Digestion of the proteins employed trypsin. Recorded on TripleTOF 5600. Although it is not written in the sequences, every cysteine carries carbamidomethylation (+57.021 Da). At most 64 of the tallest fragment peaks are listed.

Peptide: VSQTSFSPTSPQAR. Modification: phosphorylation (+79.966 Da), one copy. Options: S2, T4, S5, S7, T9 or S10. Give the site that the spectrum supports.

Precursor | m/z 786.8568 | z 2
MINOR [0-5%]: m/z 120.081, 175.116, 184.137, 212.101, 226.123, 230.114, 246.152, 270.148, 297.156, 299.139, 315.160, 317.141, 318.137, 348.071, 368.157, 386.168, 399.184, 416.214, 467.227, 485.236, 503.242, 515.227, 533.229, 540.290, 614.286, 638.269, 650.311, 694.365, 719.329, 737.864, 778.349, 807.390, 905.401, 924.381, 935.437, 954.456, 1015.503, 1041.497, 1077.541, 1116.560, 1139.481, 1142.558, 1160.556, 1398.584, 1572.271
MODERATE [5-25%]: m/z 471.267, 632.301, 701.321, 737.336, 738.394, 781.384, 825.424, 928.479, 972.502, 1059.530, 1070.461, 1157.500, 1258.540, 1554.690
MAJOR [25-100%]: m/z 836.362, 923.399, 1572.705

The modification is placed on S10, which gives VSQTSFSPTS[+79.9663]PQAR. Take y5 at 638.269 and b9 at 935.437: this evidence fits S10 and not T9. The ions y5 at 638.269, y7 at 836.362 and b9 at 935.437 fit S10 and not S7. Looking at y7 at 836.362, y8 at 923.399 and y9 at 1070.461, the match is with S10, not with S5.

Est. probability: 99%
Fragment ions: 120.081: imm(F); 175.116: y1; 212.101: int. QT-H2O; 230.114: int. QT; 246.152: y2; 297.156: b3-H2O; 315.160: b3; 399.184: b4-NH3; 416.214: b4; 471.267: y4; 485.236: b5-H2O; 503.242: b5; 540.290: y5-H3PO4; 632.301: b6-H2O; 638.269: y5; 650.311: b6; 719.329: b7-H2O; 737.336: b7; 737.864: prec-H3PO4^2; 738.394: y7-H3PO4; 778.349: prec-NH3^2; 825.424: y8-H3PO4; 836.362: y7; 905.401: y8-H2O; 923.399: y8; 935.437: b9; 972.502: y9-H3PO4; 1059.530: y10-H3PO4; 1070.461: y9; 1139.481: y10-H2O; 1157.500: y10; 1160.556: y11-H3PO4; 1258.540: y11; 1398.584: b13; 1572.705: prec